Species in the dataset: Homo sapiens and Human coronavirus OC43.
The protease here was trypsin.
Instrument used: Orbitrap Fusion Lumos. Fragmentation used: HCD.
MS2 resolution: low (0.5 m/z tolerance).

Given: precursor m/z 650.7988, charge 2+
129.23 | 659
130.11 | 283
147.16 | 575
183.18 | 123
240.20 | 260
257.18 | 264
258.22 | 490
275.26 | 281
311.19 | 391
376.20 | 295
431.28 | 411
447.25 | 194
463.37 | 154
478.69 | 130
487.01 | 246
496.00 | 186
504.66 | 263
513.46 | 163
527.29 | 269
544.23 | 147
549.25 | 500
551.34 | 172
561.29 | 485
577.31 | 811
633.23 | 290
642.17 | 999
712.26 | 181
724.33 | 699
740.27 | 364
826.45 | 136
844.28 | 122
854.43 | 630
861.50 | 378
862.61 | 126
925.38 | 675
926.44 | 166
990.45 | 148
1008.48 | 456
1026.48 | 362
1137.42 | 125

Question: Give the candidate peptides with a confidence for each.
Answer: {"(pyro)-QAQEHYNATQK": "99%"}

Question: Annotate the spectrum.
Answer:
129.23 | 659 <y1-H2O>
130.11 | 283 <?>
147.16 | 575 <y1>
183.18 | 123 <b2>
240.20 | 260 <?>
257.18 | 264 <y2-H2O>
258.22 | 490 <y2-NH3>
275.26 | 281 <y2>
311.19 | 391 <b3>
376.20 | 295 <y3>
431.28 | 411 <y7++>
447.25 | 194 <y4>
463.37 | 154 <b8++>
478.69 | 130 <?>
487.01 | 246 <y8-H2O++>
496.00 | 186 <y8++>
504.66 | 263 <?>
513.46 | 163 <?>
527.29 | 269 <?>
544.23 | 147 <y5-NH3>
549.25 | 500 <?>
551.34 | 172 <?>
561.29 | 485 <y5>
577.31 | 811 <b5>
633.23 | 290 <?>
642.17 | 999 <precursor-H2O++>
712.26 | 181 <?>
724.33 | 699 <y6>
740.27 | 364 <b6>
826.45 | 136 <?>
844.28 | 122 <?>
854.43 | 630 <b7>
861.50 | 378 <y7>
862.61 | 126 <y7 iso1>
925.38 | 675 <b8>
926.44 | 166 <b8 iso1>
990.45 | 148 <y8>
1008.48 | 456 <b9-H2O>
1026.48 | 362 <b9>
1137.42 | 125 <b10-NH3>